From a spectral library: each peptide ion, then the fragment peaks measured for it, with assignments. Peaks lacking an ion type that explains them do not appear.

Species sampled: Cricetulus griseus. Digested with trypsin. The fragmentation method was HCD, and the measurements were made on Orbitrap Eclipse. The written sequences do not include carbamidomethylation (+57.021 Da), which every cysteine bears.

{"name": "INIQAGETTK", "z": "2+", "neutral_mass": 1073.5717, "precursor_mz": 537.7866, "msms": [[129.102,735,"y1-H2O"],[130.086,245,"y1-NH3"],[147.112,447,"y1"],[200.139,239,"a2"],[211.108,126,"b2-NH3"],[228.134,1000,"b2"],[248.161,147,"y2"],[313.188,85,"int(IQA)"],[341.218,108,"b3"],[349.207,136,"y3"],[535.270,262,"y5"],[606.308,624,"y6"],[716.354,120,"y7-H2O"],[734.364,465,"y7"],[829.439,106,"y8-H2O"],[847.450,613,"y8"],[961.488,383,"y9"]]}
Estimated confidence: fairly confident, 90%

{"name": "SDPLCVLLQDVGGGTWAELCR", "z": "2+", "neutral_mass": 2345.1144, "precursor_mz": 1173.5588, "msms": [[175.118,110,"y1"],[211.144,101,"int(PL)"],[260.105,73,"int(CV)"],[274.123,52,"int(LC)"],[300.119,96,"b3"],[335.148,129,"y2"],[371.174,315,"int(PLC)"],[373.187,80,"int(LCV)"],[413.203,144,"b4"],[448.235,167,"y3"],[470.242,227,"int(PLCV)"],[486.271,61,"int(LCVL)"],[573.228,264,"b5"],[577.274,186,"y4"],[583.325,233,"int(PLCVL)"],[648.311,168,"y5"],[654.295,79,"b6-H2O"],[672.300,491,"b6"],[767.379,115,"b7-H2O"],[785.380,479,"b7"],[834.385,150,"y6"],[880.458,86,"b8-H2O"],[898.470,260,"b8"],[992.457,136,"y8"],[1026.517,139,"b9"],[1049.480,280,"y9"],[1072.541,70,"y19(2+)"],[1106.502,1000,"y10"],[1141.544,78,"b10"],[1205.575,496,"y11"],[1320.590,624,"y12"],[1431.633,176,"y13-NH3"],[1448.652,833,"y13"],[1561.738,771,"y14"],[1657.791,71,"y15-NH3"],[1674.829,590,"y15"],[1773.893,202,"y16"]]}
Estimated confidence: confident, 99%